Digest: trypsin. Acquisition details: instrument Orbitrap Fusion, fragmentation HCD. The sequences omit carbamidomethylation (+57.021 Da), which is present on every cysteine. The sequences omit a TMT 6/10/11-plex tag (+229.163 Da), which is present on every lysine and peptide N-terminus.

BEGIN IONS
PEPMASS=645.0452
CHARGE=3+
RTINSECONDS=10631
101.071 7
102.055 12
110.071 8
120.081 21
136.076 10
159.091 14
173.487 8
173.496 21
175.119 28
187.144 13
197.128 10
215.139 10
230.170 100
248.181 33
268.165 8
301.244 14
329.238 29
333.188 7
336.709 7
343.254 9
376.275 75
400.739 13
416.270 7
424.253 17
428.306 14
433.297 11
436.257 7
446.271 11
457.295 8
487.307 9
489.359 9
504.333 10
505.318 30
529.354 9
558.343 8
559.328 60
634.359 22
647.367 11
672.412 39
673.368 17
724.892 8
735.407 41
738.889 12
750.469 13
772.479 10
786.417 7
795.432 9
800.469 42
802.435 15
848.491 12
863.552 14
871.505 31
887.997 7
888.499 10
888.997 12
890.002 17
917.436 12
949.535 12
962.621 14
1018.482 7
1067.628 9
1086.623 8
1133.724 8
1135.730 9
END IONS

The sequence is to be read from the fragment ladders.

The precursor, m/z 645.0452 with charge state 3+, has neutral mass 1932.114 Da.

Series: y; read from: C-terminus; start: water plus a proton (19.018):
y1 376.275: +357.257 = K(+229.16)
y2 505.318: +129.043 = E
y3 634.359: +129.041 = E
y4 735.407: +101.048 = T
y5 848.491: +113.084 = L/I
y6 949.535: +101.044 = T
From the last y ion up to MH+: 983.59 = a gap, left open

b series | from N-terminus | start H+ (1.007):
b1 343.254: +342.247 = L/I with the terminal +229.16
b3 559.328: +216.074 = a gap (could be D + T, or E + S, in either order)
b4 672.412: +113.084 = L/I
b5 800.469: +128.057 = Q
b6 871.505: +71.036 = A

Across the two ladders, b 871.505 to the complement of y 949.535: 113.09 = L/I

Combined: L[gap 216.074]LQALTLTEEK. These steps give only the mass of each gap. Leu and Ile weigh the same, so both are written L.

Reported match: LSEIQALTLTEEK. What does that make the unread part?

216.074 = SE (calculated 216.075)
The peptide's calculated mass is 1932.119 Da.

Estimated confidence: 0.99
Marked peaks:
* 101.071 = imm. Q
* 102.055 = imm. E
* 230.170 = cleaved tag
* 343.254 = b1
* 376.275 = y1
* 487.307 = y2-H2O
* 505.318 = y2
* 559.328 = b3
* 634.359 = y3
* 672.412 = b4
* 735.407 = y4
* 772.479 = a5
* 800.469 = b5
* 848.491 = y5
* 871.505 = b6
* 949.535 = y6
* 1067.628 = b8-H2O